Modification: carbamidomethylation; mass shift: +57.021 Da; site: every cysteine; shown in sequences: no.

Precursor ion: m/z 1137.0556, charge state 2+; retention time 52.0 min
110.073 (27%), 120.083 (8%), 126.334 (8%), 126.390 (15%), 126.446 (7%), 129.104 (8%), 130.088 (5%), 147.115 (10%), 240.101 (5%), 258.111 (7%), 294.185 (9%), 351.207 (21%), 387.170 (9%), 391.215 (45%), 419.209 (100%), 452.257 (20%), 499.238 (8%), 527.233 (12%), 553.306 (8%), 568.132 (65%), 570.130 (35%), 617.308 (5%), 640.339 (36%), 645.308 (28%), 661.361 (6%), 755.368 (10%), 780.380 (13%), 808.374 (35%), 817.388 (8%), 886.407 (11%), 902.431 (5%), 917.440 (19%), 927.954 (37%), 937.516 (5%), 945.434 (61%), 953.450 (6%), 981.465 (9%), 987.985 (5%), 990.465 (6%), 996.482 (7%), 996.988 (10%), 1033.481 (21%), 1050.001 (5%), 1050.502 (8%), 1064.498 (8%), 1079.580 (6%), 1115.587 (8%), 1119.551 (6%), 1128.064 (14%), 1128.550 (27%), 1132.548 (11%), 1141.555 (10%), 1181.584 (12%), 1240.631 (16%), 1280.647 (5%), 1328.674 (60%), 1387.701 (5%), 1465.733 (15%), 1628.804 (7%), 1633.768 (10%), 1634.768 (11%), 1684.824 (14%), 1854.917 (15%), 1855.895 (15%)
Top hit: [-17.0265]-QGIHPEYHPVVFMDSTTGFK (almost certain, 99%)
PTMs: cyclisation to pyroglutamate on the N-terminus | Calculated mass: 2272.0623 Da | Protein match: Large ribosomal subunit protein bL31B (rpmE2, A0A2R7ZVL2) | Position in protein: 3-22 | Residues whose order the peaks leave open: Q1-I3, P5-E6, P9-V10
Marked peaks: H immonium (110.073), F immonium (120.083), y1-H2O (129.104), y1-NH3 (130.088), y1 (147.115), y2 (294.185), y3 (351.207), a4 (391.215), b4 (419.209), y4 (452.257), b5-NH3 (499.238), int. HPEY (527.233), y5 (553.306), y6 (640.339), b6 (645.308), y7 (755.368), a7 (780.380), b7 (808.374), b14++ (817.388), y8 (886.407), b16-H2O++ (902.431), a8 (917.440), y16++ (927.954), b8 (945.434), b18-H2O++ (981.465), b18++ (990.465), y17++ (996.482), y17++ isotope (996.988), y9 (1033.481), prec-NH3++ (1128.550), y10 (1132.548), b10 (1141.555), b11 (1240.631), y12 (1328.674), b12 (1387.701), y13 (1465.733), y14 (1628.804), b14 (1633.768), b14 isotope (1634.768)

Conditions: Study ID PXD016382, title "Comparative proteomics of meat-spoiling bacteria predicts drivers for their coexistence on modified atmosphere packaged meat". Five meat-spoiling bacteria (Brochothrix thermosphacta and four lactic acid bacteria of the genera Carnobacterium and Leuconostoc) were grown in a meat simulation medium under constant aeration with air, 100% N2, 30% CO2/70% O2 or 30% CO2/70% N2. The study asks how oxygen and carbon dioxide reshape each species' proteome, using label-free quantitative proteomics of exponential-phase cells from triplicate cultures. Experimental condition: material: bacterial cells; medium: meat simulation medium; time: exponential growth phase. Proteins were proteolysed with trypsin. Instrument used: Q Exactive HF-X. Fragmentation used: HCD.